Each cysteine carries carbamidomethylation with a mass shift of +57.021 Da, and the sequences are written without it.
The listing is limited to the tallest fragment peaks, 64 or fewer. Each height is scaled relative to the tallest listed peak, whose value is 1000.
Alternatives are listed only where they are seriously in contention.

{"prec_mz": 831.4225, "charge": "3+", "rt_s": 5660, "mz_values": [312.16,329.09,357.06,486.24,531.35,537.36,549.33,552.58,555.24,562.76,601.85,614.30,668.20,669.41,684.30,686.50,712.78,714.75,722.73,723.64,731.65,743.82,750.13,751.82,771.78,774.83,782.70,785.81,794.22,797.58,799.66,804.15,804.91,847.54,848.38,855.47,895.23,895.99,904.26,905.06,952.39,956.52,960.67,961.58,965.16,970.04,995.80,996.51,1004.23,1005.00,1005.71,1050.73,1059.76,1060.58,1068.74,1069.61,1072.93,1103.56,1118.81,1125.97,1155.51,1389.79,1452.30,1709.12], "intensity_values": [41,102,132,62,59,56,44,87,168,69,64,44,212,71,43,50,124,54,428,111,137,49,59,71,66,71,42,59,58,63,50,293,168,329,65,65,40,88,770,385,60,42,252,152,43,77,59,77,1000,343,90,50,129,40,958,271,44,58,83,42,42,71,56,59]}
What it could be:
1. [+27.9949]-TNLESILSYPKDFTCVHQALK: 0.80
Precursor neutral mass: 2491.246 Da
Matched peaks:
855.47 y7
956.52 y8
1103.56 y9
552.58 y9 2+
722.73 y12 2+
804.15 y13 2+
847.54 y14 2+
904.26 y15 2+
960.67 y16 2+
1004.23 y17 2+
1068.74 y18 2+
712.78 y18 3+
357.06 b3
486.24 b4
1389.79 b12
1059.76 y18-H2O 2+
555.24 b5-H2O
668.20 b6-H2O
329.09 a3

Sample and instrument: The sample originates from Homo sapiens. Recorded for this sample: material: blood plasma, immunodepleted of 14 abundant proteins. Proteins were subjected to digestion with trypsin. Recorded with CID fragmentation (instrument: LTQ Orbitrap Elite). Fragments were measured at unit resolution, so match them within 0.5 m/z.